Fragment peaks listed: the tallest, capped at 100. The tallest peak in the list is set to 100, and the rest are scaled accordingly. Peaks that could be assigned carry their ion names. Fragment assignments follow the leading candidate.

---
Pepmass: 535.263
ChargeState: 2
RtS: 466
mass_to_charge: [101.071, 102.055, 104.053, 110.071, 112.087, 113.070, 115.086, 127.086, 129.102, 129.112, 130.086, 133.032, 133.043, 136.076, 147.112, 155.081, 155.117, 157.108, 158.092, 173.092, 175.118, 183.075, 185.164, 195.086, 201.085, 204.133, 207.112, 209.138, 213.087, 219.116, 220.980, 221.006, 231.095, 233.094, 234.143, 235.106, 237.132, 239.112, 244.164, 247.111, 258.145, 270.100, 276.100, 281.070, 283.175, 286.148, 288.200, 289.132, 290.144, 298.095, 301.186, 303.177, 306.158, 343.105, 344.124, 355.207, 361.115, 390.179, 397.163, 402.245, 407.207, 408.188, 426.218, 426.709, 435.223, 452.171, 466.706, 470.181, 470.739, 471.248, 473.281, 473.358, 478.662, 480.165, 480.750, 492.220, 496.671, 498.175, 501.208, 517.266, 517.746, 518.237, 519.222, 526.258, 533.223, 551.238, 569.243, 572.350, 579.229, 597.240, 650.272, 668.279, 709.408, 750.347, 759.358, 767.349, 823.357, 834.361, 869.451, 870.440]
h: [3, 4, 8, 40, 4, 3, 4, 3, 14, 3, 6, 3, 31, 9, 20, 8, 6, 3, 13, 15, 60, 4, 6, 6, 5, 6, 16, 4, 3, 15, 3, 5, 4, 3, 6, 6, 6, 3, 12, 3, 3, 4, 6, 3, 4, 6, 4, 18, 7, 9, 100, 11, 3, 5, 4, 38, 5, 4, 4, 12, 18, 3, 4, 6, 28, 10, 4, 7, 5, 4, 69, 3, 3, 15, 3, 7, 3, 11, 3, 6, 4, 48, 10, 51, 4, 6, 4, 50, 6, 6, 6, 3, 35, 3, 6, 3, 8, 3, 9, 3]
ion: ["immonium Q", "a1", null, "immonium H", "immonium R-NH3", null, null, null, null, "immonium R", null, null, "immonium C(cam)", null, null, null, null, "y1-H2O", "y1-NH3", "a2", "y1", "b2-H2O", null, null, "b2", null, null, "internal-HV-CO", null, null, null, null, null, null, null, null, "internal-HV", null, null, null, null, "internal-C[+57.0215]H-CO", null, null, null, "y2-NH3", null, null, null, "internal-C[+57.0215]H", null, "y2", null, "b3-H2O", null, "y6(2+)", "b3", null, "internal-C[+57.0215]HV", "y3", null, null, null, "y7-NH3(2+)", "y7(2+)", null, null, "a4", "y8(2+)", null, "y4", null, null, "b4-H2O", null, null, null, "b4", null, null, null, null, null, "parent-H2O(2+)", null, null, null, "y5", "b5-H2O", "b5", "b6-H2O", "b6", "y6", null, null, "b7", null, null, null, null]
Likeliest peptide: EAC[+57.0215]HVAVQR (confident, 99%)
Modified residues: carbamidomethylation on C3; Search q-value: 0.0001

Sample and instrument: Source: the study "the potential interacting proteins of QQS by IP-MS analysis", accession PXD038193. Species: Arabidopsis thaliana. Sample details: material: anthers; time: flower stage 12-15; genotype: QQS overexpression (35S:QQS-Flag); extract: anti-FLAG immunoprecipitation. Proteolysis was carried out with trypsin. Which instrument and fragmentation? LTQ and HCD.